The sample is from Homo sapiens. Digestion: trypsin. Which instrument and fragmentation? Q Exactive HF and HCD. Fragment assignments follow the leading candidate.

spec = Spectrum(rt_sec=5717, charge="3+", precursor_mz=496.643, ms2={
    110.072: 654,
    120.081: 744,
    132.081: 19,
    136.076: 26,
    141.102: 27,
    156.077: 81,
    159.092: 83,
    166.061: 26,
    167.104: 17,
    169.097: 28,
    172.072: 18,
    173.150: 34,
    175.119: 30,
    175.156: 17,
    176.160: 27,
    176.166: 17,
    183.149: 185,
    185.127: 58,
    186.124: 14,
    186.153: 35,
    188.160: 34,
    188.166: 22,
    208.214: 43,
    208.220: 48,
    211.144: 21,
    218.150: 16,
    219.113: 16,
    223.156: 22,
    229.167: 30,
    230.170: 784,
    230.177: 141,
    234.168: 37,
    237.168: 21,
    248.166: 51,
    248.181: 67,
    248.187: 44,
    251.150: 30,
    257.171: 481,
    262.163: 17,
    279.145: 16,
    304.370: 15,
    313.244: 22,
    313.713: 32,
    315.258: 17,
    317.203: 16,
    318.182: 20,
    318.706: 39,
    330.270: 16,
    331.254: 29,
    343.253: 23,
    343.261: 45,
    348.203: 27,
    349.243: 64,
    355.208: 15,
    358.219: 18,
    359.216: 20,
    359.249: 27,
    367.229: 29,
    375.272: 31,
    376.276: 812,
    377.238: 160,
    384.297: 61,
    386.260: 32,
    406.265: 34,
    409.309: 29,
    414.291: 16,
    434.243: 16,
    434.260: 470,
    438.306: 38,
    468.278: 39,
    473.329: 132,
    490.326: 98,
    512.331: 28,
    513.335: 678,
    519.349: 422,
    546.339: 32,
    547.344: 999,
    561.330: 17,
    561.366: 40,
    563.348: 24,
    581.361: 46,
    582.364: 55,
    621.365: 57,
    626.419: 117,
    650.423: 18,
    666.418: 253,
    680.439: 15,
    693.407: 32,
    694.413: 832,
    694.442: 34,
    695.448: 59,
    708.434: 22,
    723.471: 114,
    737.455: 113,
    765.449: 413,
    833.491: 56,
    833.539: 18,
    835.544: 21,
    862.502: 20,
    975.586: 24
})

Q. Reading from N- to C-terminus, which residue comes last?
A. That is lysine (K).

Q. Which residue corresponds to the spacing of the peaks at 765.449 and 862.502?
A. Difference 97.053, in line with proline (P) (residue mass 97.053).

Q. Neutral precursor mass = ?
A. 1486.907 Da, obtained as 3 × (m/z − 1.00728).

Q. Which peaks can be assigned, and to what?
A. Imm-H at 110.072; Imm-F at 120.081; internal AP-CO at 141.102; internal AP at 169.097; internal PI-CO at 183.149; internal PI at 211.144; internal FA at 219.113; internal IH-CO at 223.156; tag ion at 230.170; internal IH at 251.150; y2++ at 257.171; y3++ at 313.713; internal GLF at 318.182; internal PIH at 348.203; a1 at 349.243; y1-NH3 at 359.249; y1 at 376.276; b1 at 377.238; a2 at 406.265; b2 at 434.260; y2 at 513.335; a3 at 519.349; b3 at 547.344; y3 at 626.419; a4 at 666.418; b4 at 694.413; y4 at 723.471; a5 at 737.455; b5 at 765.449; b6 at 862.502; b7 at 975.586

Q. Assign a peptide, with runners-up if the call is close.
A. [+229.1629]-FGLFAPIHK[+229.1629]
Posterior probability: 0.99
Runners-up: nothing close

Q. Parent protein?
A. CAP-Gly domain-containing linker protein 2 (CLIP2, Q9UDT6), residues 276 to 284.

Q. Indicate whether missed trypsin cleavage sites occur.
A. Missed cleavages: none.

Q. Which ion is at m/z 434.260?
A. The peak at m/z 434.260 is the ion b2, which here means the first 2 residues (FG), charge 1+.